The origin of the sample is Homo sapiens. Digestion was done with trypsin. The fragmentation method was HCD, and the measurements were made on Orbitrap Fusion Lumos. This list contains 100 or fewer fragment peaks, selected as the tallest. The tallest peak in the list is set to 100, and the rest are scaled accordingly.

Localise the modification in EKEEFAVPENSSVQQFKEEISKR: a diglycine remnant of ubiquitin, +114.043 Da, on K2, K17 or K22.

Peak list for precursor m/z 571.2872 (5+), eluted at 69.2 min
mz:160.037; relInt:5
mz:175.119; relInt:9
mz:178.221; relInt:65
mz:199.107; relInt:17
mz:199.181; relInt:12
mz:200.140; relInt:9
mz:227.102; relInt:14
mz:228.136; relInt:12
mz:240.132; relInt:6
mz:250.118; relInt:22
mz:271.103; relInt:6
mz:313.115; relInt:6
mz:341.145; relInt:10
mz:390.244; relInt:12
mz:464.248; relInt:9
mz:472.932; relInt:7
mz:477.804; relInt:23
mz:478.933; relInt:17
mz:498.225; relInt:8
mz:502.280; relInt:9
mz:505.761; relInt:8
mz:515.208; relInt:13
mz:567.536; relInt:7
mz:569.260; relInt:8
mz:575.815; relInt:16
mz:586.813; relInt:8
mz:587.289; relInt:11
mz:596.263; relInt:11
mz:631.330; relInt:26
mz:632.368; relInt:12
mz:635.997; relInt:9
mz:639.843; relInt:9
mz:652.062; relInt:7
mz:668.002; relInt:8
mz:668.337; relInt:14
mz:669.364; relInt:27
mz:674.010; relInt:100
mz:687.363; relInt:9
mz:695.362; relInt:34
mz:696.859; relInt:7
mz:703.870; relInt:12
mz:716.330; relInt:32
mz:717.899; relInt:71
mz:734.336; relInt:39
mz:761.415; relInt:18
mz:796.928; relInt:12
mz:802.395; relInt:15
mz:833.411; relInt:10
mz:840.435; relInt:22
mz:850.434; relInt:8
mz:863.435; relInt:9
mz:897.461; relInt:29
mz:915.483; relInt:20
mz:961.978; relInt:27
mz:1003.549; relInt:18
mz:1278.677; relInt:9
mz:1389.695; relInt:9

The location is K17: EKEEFAVPENSSVQQFK[GG]EEISKR. y3 at 390.244, y5 at 632.368 and y6 at 761.415 can be matched with the modification on K17, but not with it on K22. The observation of y16³⁺ at 674.010, b6 at 734.336 and y14²⁺ at 897.461 is consistent with K17 and inconsistent with K2.

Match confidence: firm
What each peak is: {"175.119": "y1", "199.107": "int PE-CO", "200.140": "int VQ-CO", "227.102": "int PE", "228.136": "int VQ", "240.132": "b2-H2O", "341.145": "int PEN", "390.244": "y3", "498.225": "b4-H2O", "502.280": "y7²⁺", "515.208": "int PENSS", "575.815": "y8²⁺", "631.330": "y9-NH3²⁺", "632.368": "y5", "639.843": "y9²⁺", "674.010": "y16³⁺", "695.362": "y10-NH3²⁺", "703.870": "y10²⁺", "716.330": "b6-H2O", "734.336": "b6", "761.415": "y6", "796.928": "y12²⁺", "833.411": "b7", "840.435": "y13²⁺", "897.461": "y14²⁺", "961.978": "y15²⁺", "1003.549": "y7", "1278.677": "y9", "1389.695": "y10-NH3"}